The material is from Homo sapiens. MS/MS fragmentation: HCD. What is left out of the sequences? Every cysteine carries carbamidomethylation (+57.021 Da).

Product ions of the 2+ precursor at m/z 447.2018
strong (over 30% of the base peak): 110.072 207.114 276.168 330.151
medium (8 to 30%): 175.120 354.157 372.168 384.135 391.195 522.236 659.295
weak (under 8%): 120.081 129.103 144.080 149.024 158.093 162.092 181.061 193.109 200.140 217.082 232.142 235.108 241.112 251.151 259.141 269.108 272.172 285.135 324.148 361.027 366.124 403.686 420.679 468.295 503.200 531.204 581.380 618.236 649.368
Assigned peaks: y1 175.12; y2 276.17; y3 391.20; y4 522.24; y5 659.30; y5++ 330.15; y6++ 403.69; b2 235.11; b3 372.17; b5 618.24; y1-NH3 158.09; y2-NH3 259.14; b3-H2O 354.16; a2 207.11; int. DT 217.08; int. HM-CO 241.11; int. HM 269.11; int. FH 285.14; int. HMD 384.14; int. FHMD 531.20; immonium H 110.07; immonium F 120.08
Peptide call: SFHMDTR
Certainty: 99%
Runners-up: n/a
PTMs: none
Chemical formula: C37H56N12O12S
Monoisotopic mass: 892.3861 Da
Matched intensity: 88%
Organism: Homo sapiens
Measured neutral mass: 892.389 Da
Order not fixed by the main ion series: none